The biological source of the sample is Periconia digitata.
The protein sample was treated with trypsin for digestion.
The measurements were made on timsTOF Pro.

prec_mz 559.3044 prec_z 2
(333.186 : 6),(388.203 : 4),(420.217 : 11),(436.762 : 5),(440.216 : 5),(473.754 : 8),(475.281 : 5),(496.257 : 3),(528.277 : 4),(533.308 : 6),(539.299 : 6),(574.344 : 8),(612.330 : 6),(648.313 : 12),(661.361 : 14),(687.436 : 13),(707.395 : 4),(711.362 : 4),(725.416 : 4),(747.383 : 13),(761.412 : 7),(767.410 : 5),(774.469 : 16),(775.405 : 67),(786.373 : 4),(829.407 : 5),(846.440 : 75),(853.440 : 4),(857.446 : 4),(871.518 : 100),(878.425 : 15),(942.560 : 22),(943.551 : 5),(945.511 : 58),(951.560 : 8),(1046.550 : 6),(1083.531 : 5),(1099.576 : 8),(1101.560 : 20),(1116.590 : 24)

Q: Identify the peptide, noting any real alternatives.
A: {"ATVANQLSWK": "99%"}

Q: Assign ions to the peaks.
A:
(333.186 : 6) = y2,(388.203 : 4) = y6^2+,(420.217 : 11) = y3,(436.762 : 5) = ?,(440.216 : 5) = b5-NH3,(473.754 : 8) = ?,(475.281 : 5) = ?,(496.257 : 3) = ?,(528.277 : 4) = ?,(533.308 : 6) = y4,(539.299 : 6) = ?,(574.344 : 8) = ?,(612.330 : 6) = ?,(648.313 : 12) = ?,(661.361 : 14) = y5,(687.436 : 13) = ?,(707.395 : 4) = ?,(711.362 : 4) = ?,(725.416 : 4) = ?,(747.383 : 13) = ?,(761.412 : 7) = ?,(767.410 : 5) = b8-H2O,(774.469 : 16) = ?,(775.405 : 67) = y6,(786.373 : 4) = ?,(829.407 : 5) = y7-NH3,(846.440 : 75) = y7,(853.440 : 4) = ?,(857.446 : 4) = ?,(871.518 : 100) = ?,(878.425 : 15) = ?,(942.560 : 22) = ?,(943.551 : 5) = ?,(945.511 : 58) = y8,(951.560 : 8) = ?,(1046.550 : 6) = y9,(1083.531 : 5) = ?,(1099.576 : 8) = ?,(1101.560 : 20) = ?,(1116.590 : 24) = ?